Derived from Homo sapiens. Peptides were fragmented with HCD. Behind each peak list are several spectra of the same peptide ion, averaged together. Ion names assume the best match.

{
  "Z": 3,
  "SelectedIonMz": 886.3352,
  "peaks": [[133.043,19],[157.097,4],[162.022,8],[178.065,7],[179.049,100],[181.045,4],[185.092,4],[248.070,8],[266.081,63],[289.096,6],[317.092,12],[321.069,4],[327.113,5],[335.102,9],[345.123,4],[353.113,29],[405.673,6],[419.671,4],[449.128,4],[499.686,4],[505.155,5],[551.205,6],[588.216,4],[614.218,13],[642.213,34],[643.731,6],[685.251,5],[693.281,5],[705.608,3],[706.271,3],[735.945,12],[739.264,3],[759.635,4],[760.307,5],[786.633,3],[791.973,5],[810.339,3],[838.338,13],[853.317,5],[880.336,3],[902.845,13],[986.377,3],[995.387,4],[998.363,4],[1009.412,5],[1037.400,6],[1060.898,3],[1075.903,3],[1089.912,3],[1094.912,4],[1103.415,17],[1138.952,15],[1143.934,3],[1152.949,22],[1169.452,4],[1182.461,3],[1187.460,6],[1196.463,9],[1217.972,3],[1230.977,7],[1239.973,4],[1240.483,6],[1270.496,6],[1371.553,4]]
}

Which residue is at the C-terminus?
The residue is cysteine (C).

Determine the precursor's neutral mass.
That works out to 2655.984 Da: (m/z − 1.00728) × 3.

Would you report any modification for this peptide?
Yes. Modification(s): carbamidomethylation on C3, carbamidomethylation on C4, carbamidomethylation on C8, carbamidomethylation on C9, carbamidomethylation on C13, carbamidomethylation on C17 and carbamidomethylation on C22.

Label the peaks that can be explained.
179.05 is y1 +C[Carbamidomethyl] | 266.08 is y2 +S | 353.11 is y3 +S | 853.32 is y8 | 1009.41 is y9 +R | 1169.45 is y10 +C[Carbamidomethyl] | 1270.50 is y11 +T | 1371.55 is y12 +T | 185.09 is b2 +PS | 345.12 is b3 +C[Carbamidomethyl] | 505.16 is b4 +C[Carbamidomethyl] | 642.21 is b5 +H | 739.26 is b6 +P | 838.34 is b7 +V | 419.67 is b7++ | 998.36 is b8 +C[Carbamidomethyl] | 499.69 is b8++ | 643.73 is b10++ +C[Carbamidomethyl]Q | 902.85 is b14++ | 1103.42 is b18++ | 1152.95 is b19++ +V | 1196.46 is b20++ +S | 1239.97 is b21++ +S | 248.07 is y2-H2O | 335.10 is y3-H2O | 327.11 is b3-H2O | 685.25 is b11-H2O++ | 986.38 is b16-NH3++ | 1143.93 is b19-H2O++ | 1187.46 is b20-H2O++ | 1230.98 is b21-H2O++ | 157.10 is a2 | 614.22 is a5 | 810.34 is a7 | 880.34 is p-H2O+++ | 289.10 is internal C[Carbamidomethyl]Q | 321.07 is internal C[Carbamidomethyl]C[Carbamidomethyl] | 449.13 is internal C[Carbamidomethyl]C[Carbamidomethyl]Q | 133.04 is imm(C(cam)) | 1240.48 is b21++ isotope

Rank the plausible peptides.
PSC[Carbamidomethyl]C[Carbamidomethyl]HPVC[Carbamidomethyl]C[Carbamidomethyl]QTTC[Carbamidomethyl]RPSC[Carbamidomethyl]GVSSC[Carbamidomethyl]
Confidence: high
Lower-ranked matches: -

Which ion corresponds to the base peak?
The signal at m/z 179.049 is annotated y1: the last residue (C), charge 1+.

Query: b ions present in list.
b2, b3, b4, b5, b6, b7, b8, b10, b14, b18, b19, b20 and b21.

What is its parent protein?
Keratin-associated protein 4-1 (KRTAP4-1, Q9BYQ7), residues 62 to 83.

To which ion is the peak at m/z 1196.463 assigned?
The peak at m/z 1196.463 comes from b20++, that is, the first 20 residues (PSCCHPVCCQTTCRPSCGVS), charge 2+.